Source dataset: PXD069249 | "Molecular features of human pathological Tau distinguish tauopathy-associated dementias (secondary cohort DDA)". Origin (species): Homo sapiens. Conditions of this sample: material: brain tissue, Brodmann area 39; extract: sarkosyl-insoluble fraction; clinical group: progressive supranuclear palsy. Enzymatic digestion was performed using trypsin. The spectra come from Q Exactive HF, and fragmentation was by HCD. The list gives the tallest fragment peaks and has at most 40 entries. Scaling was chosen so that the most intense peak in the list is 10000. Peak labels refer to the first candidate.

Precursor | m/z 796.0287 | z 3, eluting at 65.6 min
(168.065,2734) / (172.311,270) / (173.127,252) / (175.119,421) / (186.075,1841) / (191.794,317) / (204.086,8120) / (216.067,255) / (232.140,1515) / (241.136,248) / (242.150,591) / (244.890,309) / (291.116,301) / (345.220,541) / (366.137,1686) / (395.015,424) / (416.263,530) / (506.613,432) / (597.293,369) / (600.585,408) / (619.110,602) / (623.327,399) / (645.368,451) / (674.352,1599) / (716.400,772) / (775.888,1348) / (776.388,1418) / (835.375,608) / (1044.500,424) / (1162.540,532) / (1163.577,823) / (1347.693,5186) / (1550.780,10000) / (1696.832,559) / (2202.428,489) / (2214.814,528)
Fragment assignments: 1550.780 Y1, 204.086 oxonium HexNAc, 1347.693 Y0, 168.065 oxonium HexNAc-2H2O, 186.075 oxonium HexNAc-H2O, 366.137 oxonium HexHexNAc, 674.352 Y0^2, 232.140 y2, 776.388 Y1^2+i, 775.888 Y1^2, 1163.577 y11, 716.400 y7, 242.150 b3, 1696.832 Y1+Fuc, 345.220 y3, 416.263 y4, 645.368 y6, 175.119 y1
Possible peptides:
1. ALGFEN[Glycan:HexNAc2Hex3Fuc1]ATQALGR: 0.90
Mods: an N-glycan of composition HexNAc2Hex3Fuc1 on N6
Precursor mass error: -2.1 ppm
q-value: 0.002
Protein: Galectin-3-binding protein (LGALS3BP, Q08380)
Residues: 64-76
Protein's organism: Homo sapiens
Residues the ladder does not order: A1-L2, F4-N6, T8-Q9